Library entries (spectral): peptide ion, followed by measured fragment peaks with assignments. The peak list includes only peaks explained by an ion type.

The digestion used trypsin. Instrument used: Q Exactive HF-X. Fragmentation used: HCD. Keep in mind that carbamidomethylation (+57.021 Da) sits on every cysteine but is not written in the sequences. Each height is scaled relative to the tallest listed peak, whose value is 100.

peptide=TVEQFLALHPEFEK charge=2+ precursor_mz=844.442
110.073 38 immonium H
120.083 54 immonium F
129.104 50 y1-H2O
147.115 63 y1
173.131 97 a2
201.126 79 b2
649.327 100 y5
744.386 28 y12++
786.385 49 y6
899.477 29 y7
970.515 64 y8
1083.600 49 y9
1230.672 47 y10
Posterior probability: 90%

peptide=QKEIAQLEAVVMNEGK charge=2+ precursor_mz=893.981
129.104 33 y1-H2O
204.137 21 y2
239.153 30 b2-H2O
240.137 37 b2-NH3
300.159 13 int EAV
369.182 19 b3-NH3
386.209 28 b3
447.226 24 y4
482.268 17 b4-NH3
553.306 12 b5-NH3
578.267 35 y5
677.337 30 y6
776.410 15 y7
847.444 22 y8
884.979 73 p-H2O++
885.474 100 p-NH3++
976.490 30 y9
1089.574 27 y10
1217.634 21 y11
1288.674 40 y12
1401.759 15 y13
1530.809 16 y14
Posterior probability: 99%

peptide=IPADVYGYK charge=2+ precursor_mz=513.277
129.104 12 y1-H2O
130.088 7 y1-NH3
136.078 10 immonium Y
141.104 13 int PA-CO
147.115 13 y1
169.099 12 int PA
183.152 8 a2
211.147 5 b2
284.128 9 int PAD
310.180 4 y2
367.202 8 y3
383.197 5 int PADV
456.733 100 y8++
530.268 11 y4
546.265 3 int PADVY
629.337 8 y5
744.366 24 y6
815.404 40 y7
912.458 35 y8
Posterior probability: 99%

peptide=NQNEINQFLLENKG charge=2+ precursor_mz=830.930
120.083 22 immonium F
204.137 28 y2
226.085 62 b2-NH3
243.112 100 b2
244.094 21 int NE
276.138 18 int QF
318.181 56 y3
340.129 16 b3-NH3
357.155 16 b3
429.215 27 y4-H2O
447.226 50 y4
469.173 22 b4-NH3
486.198 48 b4
560.312 63 y5
599.288 15 b5
673.396 30 y6
820.467 30 y7
948.523 14 y8
1045.542 13 y9-NH3
1062.570 57 y9
1175.655 32 y10
1304.702 21 y11
1418.744 37 y12
Posterior probability: 99%